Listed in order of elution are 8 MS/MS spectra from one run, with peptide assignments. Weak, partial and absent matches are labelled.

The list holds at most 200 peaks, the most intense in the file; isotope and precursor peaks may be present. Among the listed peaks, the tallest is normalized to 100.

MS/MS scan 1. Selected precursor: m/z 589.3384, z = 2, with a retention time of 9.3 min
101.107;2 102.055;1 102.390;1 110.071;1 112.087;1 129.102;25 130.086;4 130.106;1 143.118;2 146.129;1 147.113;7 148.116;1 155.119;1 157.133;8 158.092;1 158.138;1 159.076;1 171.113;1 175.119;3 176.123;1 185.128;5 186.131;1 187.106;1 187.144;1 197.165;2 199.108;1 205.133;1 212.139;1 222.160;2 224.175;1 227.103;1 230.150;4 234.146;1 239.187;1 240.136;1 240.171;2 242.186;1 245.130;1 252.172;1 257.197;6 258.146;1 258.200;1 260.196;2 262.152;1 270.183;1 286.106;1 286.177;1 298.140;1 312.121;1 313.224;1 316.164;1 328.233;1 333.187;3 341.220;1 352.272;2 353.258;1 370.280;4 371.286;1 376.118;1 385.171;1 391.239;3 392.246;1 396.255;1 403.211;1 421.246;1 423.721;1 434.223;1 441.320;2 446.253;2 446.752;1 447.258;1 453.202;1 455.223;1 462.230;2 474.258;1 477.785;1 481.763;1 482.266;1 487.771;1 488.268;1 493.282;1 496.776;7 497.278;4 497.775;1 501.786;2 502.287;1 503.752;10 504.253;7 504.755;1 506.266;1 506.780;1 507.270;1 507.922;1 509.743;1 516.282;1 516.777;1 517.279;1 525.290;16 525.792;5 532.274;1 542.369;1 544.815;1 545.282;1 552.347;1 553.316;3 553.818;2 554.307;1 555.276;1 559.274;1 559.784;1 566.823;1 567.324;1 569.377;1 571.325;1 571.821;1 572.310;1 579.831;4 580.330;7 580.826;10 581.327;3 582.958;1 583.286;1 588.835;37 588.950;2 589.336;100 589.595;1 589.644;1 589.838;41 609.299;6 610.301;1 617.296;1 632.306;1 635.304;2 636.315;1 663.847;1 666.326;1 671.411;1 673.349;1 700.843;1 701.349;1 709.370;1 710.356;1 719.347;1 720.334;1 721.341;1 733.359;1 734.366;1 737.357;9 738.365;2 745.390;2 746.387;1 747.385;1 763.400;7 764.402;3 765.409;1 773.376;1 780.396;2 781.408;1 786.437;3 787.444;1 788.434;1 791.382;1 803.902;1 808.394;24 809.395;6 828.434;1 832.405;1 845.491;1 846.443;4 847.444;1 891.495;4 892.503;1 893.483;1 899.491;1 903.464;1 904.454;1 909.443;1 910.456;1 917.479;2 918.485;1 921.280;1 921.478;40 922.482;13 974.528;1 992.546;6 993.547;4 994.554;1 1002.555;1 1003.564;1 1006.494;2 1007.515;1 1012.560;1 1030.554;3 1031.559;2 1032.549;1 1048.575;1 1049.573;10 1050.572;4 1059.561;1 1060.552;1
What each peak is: 101.107 a1, 102.055 imm. E, 112.087 imm. R-NH3, 157.133 int(LA-CO), 158.092 y1-NH3, 158.138 int(LA-CO)+i, 159.076 int(AS), 175.119 y1, 176.123 y1+i, 185.128 int(LA), 186.131 int(LA)+i, 239.187 b2-H2O, 240.171 b2-NH3, 242.186 int(KL), 257.197 b2, 258.200 b2+i, 262.152 y2, 313.224 int(KLA), 316.164 y3-NH3, 333.187 y3, 352.272 b3-H2O, 353.258 b3-NH3, 370.280 b3, 371.286 b3+i, 441.320 b4, 462.230 y4, 493.282 b9-H2O^2, 516.282 y9-H2O^2, 516.777 y9-NH3^2, 517.279 y9-NH3^2+i, 525.290 y9^2, 525.792 y9^2+i, 552.347 b5-NH3, 569.377 b5, 580.330 precursor-H2O^2, 580.826 precursor-NH3^2, 581.327 precursor-NH3^2+i, 589.336 precursor^2, 589.838 precursor^2+i, 609.299 y5, 610.301 y5+i, 719.347 y6-H2O, 720.334 y6-NH3, 721.341 y6-NH3+i, 737.357 y6, 738.365 y6+i, 808.394 y7, 809.395 y7+i, 845.491 b7, 899.491 b8-NH3, 903.464 y8-H2O, 904.454 y8-NH3, 921.478 y8, 922.482 y8+i, 1003.564 b9, 1032.549 y9-NH3, 1049.573 y9, 1050.572 y9+i
Peptide call: KKLAQFEASR (prob. 0.99)
Bond coverage: 9 of 9 | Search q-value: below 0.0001 | Stretches of unproven order: none

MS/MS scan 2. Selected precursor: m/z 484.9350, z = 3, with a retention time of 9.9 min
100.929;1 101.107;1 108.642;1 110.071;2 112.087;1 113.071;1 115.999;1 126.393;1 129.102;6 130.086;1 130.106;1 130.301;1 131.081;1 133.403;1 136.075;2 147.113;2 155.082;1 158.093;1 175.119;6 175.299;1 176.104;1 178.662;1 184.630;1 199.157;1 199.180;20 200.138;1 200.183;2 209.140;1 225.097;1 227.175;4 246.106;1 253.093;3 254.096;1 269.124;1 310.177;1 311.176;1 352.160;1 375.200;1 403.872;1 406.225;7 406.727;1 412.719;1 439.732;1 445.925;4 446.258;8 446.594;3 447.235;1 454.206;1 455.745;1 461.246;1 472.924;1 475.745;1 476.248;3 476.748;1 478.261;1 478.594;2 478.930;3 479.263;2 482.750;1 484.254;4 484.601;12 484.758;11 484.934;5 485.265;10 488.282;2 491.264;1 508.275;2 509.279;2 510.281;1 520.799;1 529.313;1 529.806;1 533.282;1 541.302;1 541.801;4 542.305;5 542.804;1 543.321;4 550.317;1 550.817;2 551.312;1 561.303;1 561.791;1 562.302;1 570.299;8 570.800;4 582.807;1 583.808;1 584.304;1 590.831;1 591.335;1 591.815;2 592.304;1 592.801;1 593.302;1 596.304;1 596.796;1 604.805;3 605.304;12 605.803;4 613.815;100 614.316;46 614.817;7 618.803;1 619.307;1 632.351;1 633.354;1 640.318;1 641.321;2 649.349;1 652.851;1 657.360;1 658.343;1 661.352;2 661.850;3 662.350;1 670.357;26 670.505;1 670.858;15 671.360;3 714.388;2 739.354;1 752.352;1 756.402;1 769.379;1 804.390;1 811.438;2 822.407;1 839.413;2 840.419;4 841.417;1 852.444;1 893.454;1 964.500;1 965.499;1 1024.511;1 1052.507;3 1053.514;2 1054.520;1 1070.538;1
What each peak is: 110.071 imm. H, 112.087 imm. R-NH3, 158.093 y1-NH3, 175.119 y1, 199.180 a2, 200.183 a2+i, 227.175 b2, 375.200 y3, 447.235 y7-NH3^2, 455.745 y7^2, 478.930 precursor-H2O^3, 479.263 precursor-H2O^3+i, 482.750 y8-NH3^2, 484.934 precursor^3, 488.282 y4, 491.264 y8^2, 561.791 y10-NH3^2, 570.299 y10^2, 570.800 y10^2+i, 604.805 y11-H2O^2, 605.304 y11-NH3^2, 605.803 y11-NH3^2+i, 613.815 y11^2, 614.316 y11^2+i, 614.817 y11^2+2i, 661.352 y12-H2O^2, 661.850 y12-NH3^2, 662.350 y12-NH3^2+i, 670.357 y12^2, 670.858 y12^2+i, 671.360 y12^2+2i, 756.402 y6-NH3, 893.454 y7-NH3, 964.500 y8-NH3, 965.499 y8-NH3+i
Peptide call: IISGTAHRELAER (prob. 0.99)
Bond coverage: 8 of 12 | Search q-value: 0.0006 | Stretches of unproven order: G4-T5, H7-E9, A11-E12

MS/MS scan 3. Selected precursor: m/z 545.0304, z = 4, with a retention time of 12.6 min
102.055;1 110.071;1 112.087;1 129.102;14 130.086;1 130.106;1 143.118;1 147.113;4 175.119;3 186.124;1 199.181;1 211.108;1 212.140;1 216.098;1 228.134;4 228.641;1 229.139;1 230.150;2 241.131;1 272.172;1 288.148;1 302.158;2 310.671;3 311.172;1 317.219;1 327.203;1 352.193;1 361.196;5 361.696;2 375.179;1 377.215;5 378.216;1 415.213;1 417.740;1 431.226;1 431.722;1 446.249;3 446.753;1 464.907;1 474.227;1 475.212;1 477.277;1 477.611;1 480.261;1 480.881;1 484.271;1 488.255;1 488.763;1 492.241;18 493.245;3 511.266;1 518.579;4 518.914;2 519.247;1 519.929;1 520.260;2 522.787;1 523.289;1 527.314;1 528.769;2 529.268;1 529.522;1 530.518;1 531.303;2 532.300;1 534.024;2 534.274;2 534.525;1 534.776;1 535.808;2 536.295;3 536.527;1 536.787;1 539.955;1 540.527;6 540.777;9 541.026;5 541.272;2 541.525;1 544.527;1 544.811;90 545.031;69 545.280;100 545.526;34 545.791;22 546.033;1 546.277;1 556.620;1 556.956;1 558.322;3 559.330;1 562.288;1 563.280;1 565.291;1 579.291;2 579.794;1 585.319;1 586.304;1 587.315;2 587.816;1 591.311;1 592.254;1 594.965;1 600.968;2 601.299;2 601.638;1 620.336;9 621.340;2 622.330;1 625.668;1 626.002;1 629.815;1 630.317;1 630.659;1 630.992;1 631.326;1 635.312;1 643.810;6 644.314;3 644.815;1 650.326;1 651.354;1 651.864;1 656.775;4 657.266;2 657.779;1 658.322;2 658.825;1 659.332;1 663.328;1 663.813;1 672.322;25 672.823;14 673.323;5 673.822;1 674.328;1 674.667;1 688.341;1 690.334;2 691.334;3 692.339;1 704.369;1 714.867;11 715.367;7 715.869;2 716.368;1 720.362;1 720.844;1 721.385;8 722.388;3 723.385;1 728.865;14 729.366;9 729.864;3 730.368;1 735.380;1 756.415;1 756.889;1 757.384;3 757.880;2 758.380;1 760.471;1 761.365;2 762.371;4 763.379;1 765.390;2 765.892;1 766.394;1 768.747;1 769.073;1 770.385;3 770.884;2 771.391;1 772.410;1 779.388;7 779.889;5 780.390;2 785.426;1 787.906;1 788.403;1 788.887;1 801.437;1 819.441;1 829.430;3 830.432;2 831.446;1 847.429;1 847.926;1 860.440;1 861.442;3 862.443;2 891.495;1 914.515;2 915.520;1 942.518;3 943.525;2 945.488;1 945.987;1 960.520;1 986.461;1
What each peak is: 102.055 imm. E, 112.087 imm. R-NH3, 175.119 y1, 212.140 int(TK-H2O), 230.150 int(TK), 241.131 y6^3, 288.148 b2, 302.158 y5-NH3^2, 310.671 y5^2, 311.172 y5^2+i, 352.193 y6-H2O^2, 361.196 y6^2, 361.696 y6^2+i, 377.215 y3, 378.216 y3+i, 417.740 y7^2, 446.249 y8^2, 446.753 y8^2+i, 464.907 y12^3, 474.227 y4-H2O, 475.212 y4-NH3, 484.271 b4, 492.241 y4, 493.245 y4+i, 519.929 b14^3, 520.260 b14^3+i, 528.769 b9^2, 529.268 b9^2+i, 540.527 precursor-H2O^4, 540.777 precursor-NH3^4, 541.026 precursor-NH3^4+i, 541.272 precursor-NH3^4+2i, 541.525 precursor-NH3^4+3i, 545.031 precursor^4, 545.280 precursor^4+i, 545.526 precursor^4+2i, 579.291 b10^2, 579.794 b10^2+i, 585.319 b5, 600.968 b16^3, 601.299 b16^3+i, 601.638 b16^3+2i, 620.336 y5, 621.340 y5+i, 630.659 y17^3, 630.992 y17^3+i, 631.326 y17^3+2i, 643.810 b11^2, 644.314 b11^2+i, 644.815 b11^2+2i, 663.813 b12-NH3^2, 672.322 b12^2, 672.823 b12^2+i, 673.323 b12^2+2i, 673.822 b12^2+3i, 688.341 y12-NH3^2, 721.385 y6, 722.388 y6+i, 723.385 y6+2i, 728.865 b13^2, 729.366 b13^2+i, 729.864 b13^2+2i, 730.368 b13^2+3i, 770.385 b14-H2O^2, 770.884 b14-H2O^2+i, 771.391 b14-H2O^2+2i, 779.388 b14^2, 779.889 b14^2+i, 780.390 b14^2+2i, 847.429 y15^2, 847.926 y15^2+i, 891.495 y8, 945.488 y17^2, 945.987 y17^2+i
Peptide call: RMPVTAERDTEGITKDTTR (prob. 0.99)
Bond coverage: 13 of 18 | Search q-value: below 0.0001 | Stretches of unproven order: R1-M2, P3-V4, A6-E7, R8-D9
Probable second peptide in the scan: FRQVPGSGLK (2+), giving 147.113 y1, 317.219 y3, 531.303 b4, 558.322 y6, 772.410 b7, 829.430 b8, 942.518 b9

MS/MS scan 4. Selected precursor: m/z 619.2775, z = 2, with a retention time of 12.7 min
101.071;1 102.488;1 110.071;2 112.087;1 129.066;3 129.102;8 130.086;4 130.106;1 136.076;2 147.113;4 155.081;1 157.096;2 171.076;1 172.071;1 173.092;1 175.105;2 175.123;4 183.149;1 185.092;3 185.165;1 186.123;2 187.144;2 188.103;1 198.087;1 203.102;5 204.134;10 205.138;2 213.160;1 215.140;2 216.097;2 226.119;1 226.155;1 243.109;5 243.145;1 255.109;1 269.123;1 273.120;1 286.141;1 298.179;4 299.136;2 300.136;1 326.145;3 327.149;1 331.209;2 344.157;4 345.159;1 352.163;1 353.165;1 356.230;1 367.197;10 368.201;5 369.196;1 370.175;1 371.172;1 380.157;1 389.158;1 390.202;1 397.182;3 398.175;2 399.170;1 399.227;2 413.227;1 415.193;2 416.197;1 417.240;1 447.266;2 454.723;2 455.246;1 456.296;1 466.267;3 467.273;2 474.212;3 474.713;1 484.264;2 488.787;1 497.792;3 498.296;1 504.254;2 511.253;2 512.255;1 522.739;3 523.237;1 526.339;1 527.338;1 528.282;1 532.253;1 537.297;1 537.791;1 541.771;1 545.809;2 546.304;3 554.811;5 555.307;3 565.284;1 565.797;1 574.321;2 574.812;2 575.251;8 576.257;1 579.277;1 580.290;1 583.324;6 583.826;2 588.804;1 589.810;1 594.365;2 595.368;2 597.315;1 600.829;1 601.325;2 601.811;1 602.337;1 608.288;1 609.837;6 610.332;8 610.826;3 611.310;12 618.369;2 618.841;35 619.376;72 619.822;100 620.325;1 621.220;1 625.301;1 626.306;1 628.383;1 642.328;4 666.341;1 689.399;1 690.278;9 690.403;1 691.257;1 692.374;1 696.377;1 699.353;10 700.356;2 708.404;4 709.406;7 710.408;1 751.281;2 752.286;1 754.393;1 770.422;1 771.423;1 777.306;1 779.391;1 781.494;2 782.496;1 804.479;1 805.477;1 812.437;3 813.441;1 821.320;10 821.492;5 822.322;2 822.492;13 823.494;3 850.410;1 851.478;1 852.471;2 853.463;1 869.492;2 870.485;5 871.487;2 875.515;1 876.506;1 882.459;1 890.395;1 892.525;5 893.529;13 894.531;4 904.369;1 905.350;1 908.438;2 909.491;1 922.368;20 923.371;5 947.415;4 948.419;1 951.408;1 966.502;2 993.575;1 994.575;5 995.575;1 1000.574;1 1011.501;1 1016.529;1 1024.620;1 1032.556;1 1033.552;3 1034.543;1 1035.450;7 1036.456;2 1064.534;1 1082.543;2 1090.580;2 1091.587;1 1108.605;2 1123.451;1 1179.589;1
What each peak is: 112.087 imm. R-NH3, 175.105 a2, 185.092 b2-H2O, 203.102 b2, 273.120 y2-NH3, 298.179 b3-H2O, 399.227 b4-H2O, 575.251 y5, 576.257 y5+i, 690.278 y6, 821.320 y7, 822.322 y7+i, 922.368 y8, 923.371 y8+i, 1035.450 y9, 1036.456 y9+i
Peptide call: TTITMDGNNDR (prob. 0.99)
Bond coverage: 5 of 10 | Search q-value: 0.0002 | Stretches of unproven order: G7-R11
Probable second peptide in the scan: AGNTALNKVYGK (2+), giving 129.066 b2, 147.113 y1, 204.134 y2, 243.109 b3, 344.157 b4, 367.197 y3, 415.193 b5, 466.267 y4, 594.365 y5, 708.404 y6, 821.492 y7, 892.525 y8, 993.575 y9

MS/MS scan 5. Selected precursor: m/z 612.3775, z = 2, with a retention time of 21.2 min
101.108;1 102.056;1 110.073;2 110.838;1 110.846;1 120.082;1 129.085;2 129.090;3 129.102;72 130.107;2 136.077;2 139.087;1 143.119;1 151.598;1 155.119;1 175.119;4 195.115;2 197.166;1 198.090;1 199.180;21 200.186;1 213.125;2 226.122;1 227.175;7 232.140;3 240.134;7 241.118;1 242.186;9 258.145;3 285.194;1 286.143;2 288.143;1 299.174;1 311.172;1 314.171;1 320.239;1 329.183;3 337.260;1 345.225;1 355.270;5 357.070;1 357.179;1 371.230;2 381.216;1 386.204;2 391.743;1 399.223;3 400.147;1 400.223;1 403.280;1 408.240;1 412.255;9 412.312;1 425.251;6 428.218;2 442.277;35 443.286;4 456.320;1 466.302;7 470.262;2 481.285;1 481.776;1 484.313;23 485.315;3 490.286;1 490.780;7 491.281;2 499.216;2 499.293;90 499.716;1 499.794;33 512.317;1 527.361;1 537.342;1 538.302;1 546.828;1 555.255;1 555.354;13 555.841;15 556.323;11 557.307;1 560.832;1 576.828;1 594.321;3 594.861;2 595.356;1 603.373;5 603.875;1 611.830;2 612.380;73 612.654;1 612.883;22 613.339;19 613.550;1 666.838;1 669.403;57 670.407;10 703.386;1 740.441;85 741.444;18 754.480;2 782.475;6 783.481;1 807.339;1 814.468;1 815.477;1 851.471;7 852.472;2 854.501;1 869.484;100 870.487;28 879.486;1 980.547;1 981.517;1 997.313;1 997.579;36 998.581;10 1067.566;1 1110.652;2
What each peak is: 101.108 imm. K, 102.056 imm. E, 175.119 y1, 199.180 a2, 200.186 a2+i, 227.175 b2, 232.140 y2, 240.134 int(KE-H2O), 242.186 int(LK), 258.145 int(KE), 299.174 int(AGGI), 311.172 int(KEA-H2O), 329.183 int(KEA), 337.260 b3-H2O, 345.225 y3, 355.270 b3, 371.230 int(LKE), 386.204 int(KEAG), 391.743 b8^2, 425.251 y4-NH3, 442.277 y4, 456.320 a4, 466.302 b4-H2O, 484.313 b4, 485.315 b4+i, 490.286 y10-H2O^2, 490.780 y10-NH3^2, 491.281 y10-NH3^2+i, 499.293 y10^2, 499.794 y10^2+i, 537.342 b5-H2O, 546.828 y11-H2O^2, 555.354 b5, 555.841 y11^2, 603.373 precursor-H2O^2, 603.875 precursor-H2O^2+i, 612.380 precursor^2, 612.883 precursor^2+i, 740.441 y8, 741.444 y8+i, 754.480 a8, 782.475 b8, 783.481 b8+i, 851.471 y9-H2O, 852.472 y9-H2O+i, 869.484 y9, 870.487 y9+i, 980.547 y10-NH3, 997.579 y10, 998.581 y10+i
Peptide call: LLKEAGGIPLGR (prob. 0.99)
Bond coverage: 9 of 11 | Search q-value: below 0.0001 | Stretches of unproven order: G6-I8

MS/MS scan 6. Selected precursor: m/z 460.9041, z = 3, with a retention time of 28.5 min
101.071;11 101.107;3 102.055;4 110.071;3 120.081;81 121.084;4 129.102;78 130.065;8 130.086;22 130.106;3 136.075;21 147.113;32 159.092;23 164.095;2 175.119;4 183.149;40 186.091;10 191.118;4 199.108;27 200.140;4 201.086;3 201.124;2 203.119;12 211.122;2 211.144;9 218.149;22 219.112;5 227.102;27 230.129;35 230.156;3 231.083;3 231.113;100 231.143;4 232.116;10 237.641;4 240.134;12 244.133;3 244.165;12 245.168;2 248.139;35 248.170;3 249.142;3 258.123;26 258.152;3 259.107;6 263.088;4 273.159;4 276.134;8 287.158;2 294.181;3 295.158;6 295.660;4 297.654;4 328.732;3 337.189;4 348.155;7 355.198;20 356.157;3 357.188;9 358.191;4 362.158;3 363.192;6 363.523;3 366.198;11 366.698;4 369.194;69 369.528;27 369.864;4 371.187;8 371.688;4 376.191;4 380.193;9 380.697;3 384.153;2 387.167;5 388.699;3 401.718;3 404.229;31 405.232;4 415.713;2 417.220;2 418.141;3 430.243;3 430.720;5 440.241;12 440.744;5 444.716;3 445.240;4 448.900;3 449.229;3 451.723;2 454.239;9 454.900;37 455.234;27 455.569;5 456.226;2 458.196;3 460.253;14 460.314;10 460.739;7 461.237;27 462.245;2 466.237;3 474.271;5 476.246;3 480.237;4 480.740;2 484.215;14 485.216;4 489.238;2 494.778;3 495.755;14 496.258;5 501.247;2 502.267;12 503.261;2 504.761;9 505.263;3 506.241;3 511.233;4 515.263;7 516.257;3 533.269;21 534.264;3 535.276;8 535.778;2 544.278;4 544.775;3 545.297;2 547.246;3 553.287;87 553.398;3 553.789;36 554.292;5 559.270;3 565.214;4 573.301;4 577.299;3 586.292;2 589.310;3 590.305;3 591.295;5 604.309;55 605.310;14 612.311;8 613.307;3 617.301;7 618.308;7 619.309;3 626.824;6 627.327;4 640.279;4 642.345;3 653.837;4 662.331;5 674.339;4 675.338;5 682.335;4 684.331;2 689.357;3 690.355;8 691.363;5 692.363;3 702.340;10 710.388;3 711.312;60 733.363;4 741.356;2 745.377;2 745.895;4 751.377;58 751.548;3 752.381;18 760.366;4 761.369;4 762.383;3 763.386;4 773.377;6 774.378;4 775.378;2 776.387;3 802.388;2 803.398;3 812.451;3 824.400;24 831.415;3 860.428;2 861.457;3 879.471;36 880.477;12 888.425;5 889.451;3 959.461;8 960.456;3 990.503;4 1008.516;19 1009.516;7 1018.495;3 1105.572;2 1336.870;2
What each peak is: 101.071 a1, 101.107 imm. K, 102.055 imm. E, 120.081 imm. F, 121.084 imm. F+i, 129.102 y1-H2O, 130.086 y1-NH3, 130.106 y1-H2O+i, 147.113 y1, 159.092 imm. W, 191.118 int(FA-CO), 199.108 int(PE-CO), 200.140 y2-H2O, 201.086 int(AE), 201.124 y2-NH3, 218.149 y2, 219.112 int(FA), 227.102 int(PE), 248.139 a2, 249.142 a2+i, 258.123 b2-H2O, 259.107 b2-NH3, 276.134 b2, 337.189 int(PEK-H2O), 348.155 int(FAE), 355.198 int(PEK), 356.157 b3-NH3, 369.194 y9^3, 369.528 y9^3+i, 369.864 y9^3+2i, 376.191 y6^2, 380.193 b6-H2O^2, 380.697 b6-H2O^2+i, 387.167 int(AEW), 404.229 y3, 405.232 y3+i, 415.713 b7-H2O^2, 440.241 y7^2, 440.744 y7^2+i, 454.900 precursor-H2O^3, 455.234 precursor-H2O^3+i, 455.569 precursor-H2O^3+2i, 480.237 b8-H2O^2, 480.740 b8-H2O^2+i, 484.215 b4-H2O, 485.216 b4-H2O+i, 489.238 b8^2, 495.755 y8-H2O^2, 496.258 y8-H2O^2+i, 502.267 int(FPEK), 504.761 y8^2, 505.263 y8^2+i, 515.263 y4-H2O, 533.269 y4, 544.278 y9-H2O^2, 544.775 y9-H2O^2+i, 553.287 y9^2, 553.789 y9^2+i, 554.292 y9^2+2i, 573.301 int(PEKFA), 586.292 y5-H2O, 604.309 y5, 605.310 y5+i, 612.311 b5-H2O, 626.824 y10^2, 627.327 y10^2+i, 733.363 y6-H2O, 751.377 y6, 752.381 y6+i, 760.366 b6-NH3, 861.457 y7-H2O, 879.471 y7, 880.477 y7+i, 959.461 b8-H2O, 960.456 b8-H2O+i, 990.503 y8-H2O, 1008.516 y8, 1009.516 y8+i, 1105.572 y9
Peptide call: QFPEKFAEWAK (prob. 0.99)
Bond coverage: 10 of 10 | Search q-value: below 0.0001 | Stretches of unproven order: none

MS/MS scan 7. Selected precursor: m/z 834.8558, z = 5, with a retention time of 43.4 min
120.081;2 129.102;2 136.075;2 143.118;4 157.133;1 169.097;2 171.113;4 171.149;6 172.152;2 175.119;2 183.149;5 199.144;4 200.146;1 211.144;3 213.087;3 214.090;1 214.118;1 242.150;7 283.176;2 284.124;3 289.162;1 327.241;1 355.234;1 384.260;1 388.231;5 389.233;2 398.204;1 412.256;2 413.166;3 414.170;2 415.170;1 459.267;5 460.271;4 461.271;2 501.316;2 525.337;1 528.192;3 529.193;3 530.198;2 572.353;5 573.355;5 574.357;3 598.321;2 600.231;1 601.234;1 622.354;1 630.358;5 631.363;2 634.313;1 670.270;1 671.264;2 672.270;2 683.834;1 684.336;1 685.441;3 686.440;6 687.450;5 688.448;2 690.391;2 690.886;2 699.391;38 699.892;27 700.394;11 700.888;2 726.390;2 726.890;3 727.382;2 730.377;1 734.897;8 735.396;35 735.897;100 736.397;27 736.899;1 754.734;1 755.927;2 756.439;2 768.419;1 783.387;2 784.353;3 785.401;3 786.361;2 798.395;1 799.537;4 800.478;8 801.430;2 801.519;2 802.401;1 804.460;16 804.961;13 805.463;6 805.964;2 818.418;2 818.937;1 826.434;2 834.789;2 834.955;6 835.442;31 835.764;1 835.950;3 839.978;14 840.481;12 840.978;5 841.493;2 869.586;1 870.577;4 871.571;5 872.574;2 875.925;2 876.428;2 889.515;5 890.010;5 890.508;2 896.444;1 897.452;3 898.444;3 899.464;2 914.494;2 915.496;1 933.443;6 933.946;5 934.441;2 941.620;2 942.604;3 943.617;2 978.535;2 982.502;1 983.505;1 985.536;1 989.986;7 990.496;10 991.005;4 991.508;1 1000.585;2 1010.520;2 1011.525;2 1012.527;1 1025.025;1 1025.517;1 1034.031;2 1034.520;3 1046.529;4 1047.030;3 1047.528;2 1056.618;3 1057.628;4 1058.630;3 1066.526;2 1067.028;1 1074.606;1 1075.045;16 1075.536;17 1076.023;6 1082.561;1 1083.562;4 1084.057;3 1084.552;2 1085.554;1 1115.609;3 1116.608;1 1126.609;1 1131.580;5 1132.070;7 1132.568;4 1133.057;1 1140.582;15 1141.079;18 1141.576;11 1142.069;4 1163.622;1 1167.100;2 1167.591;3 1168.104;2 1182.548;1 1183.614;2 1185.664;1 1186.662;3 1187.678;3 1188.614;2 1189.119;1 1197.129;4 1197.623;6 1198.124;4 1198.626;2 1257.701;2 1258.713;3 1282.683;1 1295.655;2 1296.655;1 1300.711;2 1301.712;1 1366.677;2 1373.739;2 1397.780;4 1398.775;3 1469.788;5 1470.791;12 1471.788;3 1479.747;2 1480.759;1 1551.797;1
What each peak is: 120.081 imm. F, 136.075 imm. Y, 175.119 y1, 214.118 b2, 283.176 int(PGK), 289.162 y2, 388.231 y3, 389.233 y3+i, 398.204 int(PGKD), 501.316 y4, 598.321 int(PGKDTV), 622.354 y11^2, 630.358 y5, 631.363 y5+i, 683.834 b12^2, 684.336 b12^2+i, 690.391 y13-H2O^2, 690.886 y13-H2O^2+i, 699.391 y13^2, 699.892 y13^2+i, 700.394 y13^2+2i, 755.927 y14^2, 800.478 y7, 804.460 y15^2, 804.961 y15^2+i, 805.463 y15^2+2i, 805.964 y15^2+3i, 826.434 b15^2, 839.978 y16^2, 840.481 y16^2+i, 840.978 y16^2+2i, 889.515 y17^2, 890.010 y17^2+i, 890.508 y17^2+2i, 990.496 b18^2, 991.005 b18^2+i, 991.508 b18^2+2i, 1000.585 y9, 1025.025 b19-H2O^2, 1034.031 b19^2, 1075.045 b20-NH3^2, 1083.562 b20^2, 1084.057 b20^2+i, 1084.552 b20^2+2i, 1115.609 y10, 1116.608 y10+i, 1131.580 b21-H2O^2, 1140.582 b21^2, 1141.079 b21^2+i, 1141.576 b21^2+2i, 1142.069 b21^2+3i, 1182.548 b10, 1188.614 b22-NH3^2, 1189.119 b22-NH3^2+i, 1197.129 b22^2, 1197.623 b22^2+i, 1198.124 b22^2+2i, 1198.626 b22^2+3i, 1295.655 b11, 1296.655 b11+i, 1300.711 y12, 1301.712 y12+i, 1366.677 b12, 1397.780 y13, 1398.775 y13+i, 1479.747 b13, 1480.759 b13+i
Peptide call: VNTFDQYAKDIALATKAESVNIVAPIPGKDTVGIEIVNR (prob. 0.99)
Bond coverage: 25 of 38 | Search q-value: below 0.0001 | Stretches of unproven order: V1-N2, T3-D10, A14-T15, K16-E18, T31-V32, G33-I34
Probable second peptide in the scan: GIALGLLDDATYHNAQFSLLAGSR (3+), giving 171.113 b2, 242.150 b3, 355.234 b4, 412.256 b5, 525.337 b6, 978.535 y9, 1163.622 y11

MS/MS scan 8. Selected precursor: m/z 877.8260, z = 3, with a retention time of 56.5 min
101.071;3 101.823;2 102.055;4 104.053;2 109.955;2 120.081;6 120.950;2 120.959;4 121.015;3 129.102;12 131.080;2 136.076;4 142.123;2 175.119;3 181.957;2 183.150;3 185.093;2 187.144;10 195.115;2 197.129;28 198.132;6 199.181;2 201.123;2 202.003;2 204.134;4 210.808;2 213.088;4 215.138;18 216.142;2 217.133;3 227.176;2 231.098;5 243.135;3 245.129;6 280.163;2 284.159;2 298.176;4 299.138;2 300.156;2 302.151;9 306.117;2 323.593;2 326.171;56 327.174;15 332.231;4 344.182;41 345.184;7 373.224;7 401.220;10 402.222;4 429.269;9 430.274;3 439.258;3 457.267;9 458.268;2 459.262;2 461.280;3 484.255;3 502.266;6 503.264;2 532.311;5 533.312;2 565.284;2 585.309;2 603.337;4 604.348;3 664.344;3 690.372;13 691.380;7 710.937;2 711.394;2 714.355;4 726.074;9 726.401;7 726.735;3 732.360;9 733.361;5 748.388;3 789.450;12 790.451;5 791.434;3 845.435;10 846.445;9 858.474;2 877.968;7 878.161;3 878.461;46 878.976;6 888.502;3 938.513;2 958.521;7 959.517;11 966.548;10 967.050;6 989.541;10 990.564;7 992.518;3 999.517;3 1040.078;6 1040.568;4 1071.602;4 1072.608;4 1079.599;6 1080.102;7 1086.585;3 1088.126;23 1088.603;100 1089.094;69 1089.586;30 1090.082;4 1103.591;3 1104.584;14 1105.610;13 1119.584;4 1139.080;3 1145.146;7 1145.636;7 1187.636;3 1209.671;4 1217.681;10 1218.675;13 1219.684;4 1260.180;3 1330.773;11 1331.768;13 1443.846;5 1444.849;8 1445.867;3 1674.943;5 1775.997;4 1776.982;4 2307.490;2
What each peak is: 102.055 imm. E, 120.081 imm. F, 129.102 y1-H2O, 187.144 a2, 197.129 b2-H2O, 198.132 b2-H2O+i, 204.134 y2, 215.138 b2, 216.142 b2+i, 302.151 int(PFG), 326.171 b3-H2O, 327.174 b3-H2O+i, 332.231 y3, 344.182 b3, 345.184 b3+i, 401.220 int(PFGV), 402.222 int(PFGV)+i, 429.269 a4, 430.274 a4+i, 439.258 b4-H2O, 457.267 b4, 458.268 b4+i, 461.280 y4, 502.266 int(PFGVT), 532.311 y5, 533.312 y5+i, 603.337 y6, 690.372 y7, 691.380 y7+i, 789.450 y8, 790.451 y8+i, 958.521 b9, 1079.599 y21-NH3^2, 1080.102 y21-NH3^2+i, 1086.585 y11-H2O, 1104.584 y11, 1217.681 y12, 1218.675 y12+i, 1219.684 y12+2i, 1330.773 y13, 1331.768 y13+i, 1443.846 y14, 1444.849 y14+i
Peptide call: ITEIPFGVTTEILIDSIVSAAEKGK (prob. 0.50); alternatively ITEIPFGVTTELLIDSIVSAAEKGK (prob. 0.50)
Leucine and isoleucine cannot be told apart here.

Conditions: Organism(s): Akkermansia muciniphila ATCC BAA-835. Sample conditions: strain: MucT (ATCC BAA-835); material: cells; medium: basal medium; treatment: vehicle control; time: 12 h. Cleavage enzyme: trypsin. Precursors were fragmented using HCD; instrument: Orbitrap Exploris 480.